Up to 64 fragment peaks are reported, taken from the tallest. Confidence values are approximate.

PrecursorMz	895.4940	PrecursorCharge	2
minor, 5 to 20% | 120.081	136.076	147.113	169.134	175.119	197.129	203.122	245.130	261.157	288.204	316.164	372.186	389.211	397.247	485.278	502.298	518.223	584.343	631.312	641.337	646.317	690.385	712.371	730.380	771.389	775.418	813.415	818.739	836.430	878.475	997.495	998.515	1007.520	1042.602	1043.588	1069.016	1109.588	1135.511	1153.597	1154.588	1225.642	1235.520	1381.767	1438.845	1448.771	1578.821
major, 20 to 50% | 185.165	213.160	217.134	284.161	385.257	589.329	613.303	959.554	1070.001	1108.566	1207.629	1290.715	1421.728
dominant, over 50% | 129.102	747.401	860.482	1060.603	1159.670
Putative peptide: VLEGTMVTVLGTSLQNK
Estimated probability: 0.99
Mods: none
Theoretical neutral mass: 1788.9655 Da
Precursor error: +4.4 ppm
Backbone bonds with an ion: 14 of 16
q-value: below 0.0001
Protein match: Uncharacterized protein (Celly_1348, F0RHD4)
Protein positions: 458-474
Annotated peaks:
y1-H2O: 129.10
y1: 147.11
a2: 185.17
b2: 213.16
y2: 261.16
y3-NH3: 372.19
y3: 389.21
y4-NH3: 485.28
y4: 502.30
y5: 589.33
b6-H2O: 613.30
b6: 631.31
y6: 690.39
b7-H2O: 712.37
b7: 730.38
y7: 747.40
b8-H2O: 813.42
y8: 860.48
y9: 959.55
y10-H2O: 1042.60
b10: 1043.59
y10: 1060.60
y11: 1159.67
y12: 1290.72
y14: 1448.77
Probably mixed in: GAIKDVVTFETLVENR (2+), giving y1 175.12, b6 584.34, y8 1007.52, y9 1108.57, y10 1207.63, y12 1421.73

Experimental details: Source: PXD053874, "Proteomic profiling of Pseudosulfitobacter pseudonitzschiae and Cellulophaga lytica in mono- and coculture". The study covers Cellulophaga lytica and Pseudosulfitobacter pseudonitzschiae. Proteins were subjected to digestion with trypsin. The instrument in this experiment was Orbitrap Exploris 480; ions were fragmented by HCD.